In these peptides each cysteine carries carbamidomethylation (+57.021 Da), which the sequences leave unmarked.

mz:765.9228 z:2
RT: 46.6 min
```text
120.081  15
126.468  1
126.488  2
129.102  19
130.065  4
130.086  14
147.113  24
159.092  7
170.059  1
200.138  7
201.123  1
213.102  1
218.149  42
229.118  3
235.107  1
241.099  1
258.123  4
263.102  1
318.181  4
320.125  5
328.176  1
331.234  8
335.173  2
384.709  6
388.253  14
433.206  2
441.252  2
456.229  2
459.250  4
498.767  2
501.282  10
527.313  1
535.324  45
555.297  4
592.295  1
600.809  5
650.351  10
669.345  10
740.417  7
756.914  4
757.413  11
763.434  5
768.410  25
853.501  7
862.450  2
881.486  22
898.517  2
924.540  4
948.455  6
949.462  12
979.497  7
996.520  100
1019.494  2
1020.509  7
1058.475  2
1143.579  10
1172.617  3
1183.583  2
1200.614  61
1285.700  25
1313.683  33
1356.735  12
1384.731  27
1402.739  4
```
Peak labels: {"147.113": "y1 +K", "218.149": "y2 +A", "331.234": "y3 +L", "388.253": "y4 +G", "535.324": "y5 +F", "650.351": "y6 +D", "763.434": "y7 +I", "328.176": "b3 +RGN", "456.229": "b4 +Q", "555.297": "b5 +V", "669.345": "b6 +N", "768.410": "b7 +V", "384.709": "b7^2", "881.486": "b8 +I", "441.252": "b8^2", "996.520": "b9 +D", "498.767": "b9^2", "1143.579": "b10 +F", "1200.614": "b11 +G", "600.809": "b11^2", "1313.683": "b12 +L", "1384.731": "b13 +A", "129.102": "y1-H2O", "130.086": "y1-NH3", "200.138": "y2-H2O", "201.123": "y2-NH3", "1356.735": "y13-H2O", "979.497": "b9-NH3", "1183.583": "b11-NH3", "592.295": "b11-NH3^2", "740.417": "a7", "853.501": "a8", "1172.617": "a11", "1285.700": "a12", "756.914": "p-H2O^2", "757.413": "p-NH3^2", "229.118": "internal ID", "235.107": "internal DF-CO", "263.102": "internal DF", "318.181": "internal FGL", "320.125": "internal DFG", "433.206": "internal IDFG", "120.081": "Imm-F"}
Top candidate: RGNQVNVIDFGLAK
Conf.: very strong, 99%
PTMs: none
Chemical formula: C67H111N21O20
Monoisotopic mass: 1529.8314 Da
Precursor error: -0.2 ppm
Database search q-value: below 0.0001
Protein's organism: Sordaria macrospora
Neutral mass: 1529.831 Da

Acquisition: Origin (species): Sordaria macrospora. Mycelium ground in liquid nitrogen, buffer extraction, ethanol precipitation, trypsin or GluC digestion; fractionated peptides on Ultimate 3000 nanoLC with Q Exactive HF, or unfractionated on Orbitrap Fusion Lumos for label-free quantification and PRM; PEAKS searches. The sample: strain: R19027 (wild type); genotype: wild type; genome: PRJNA391581; material: mycelium; time: 7 days; medium: BMM liquid medium; method: trypsin digestion, pH 8. The sample was digested using trypsin.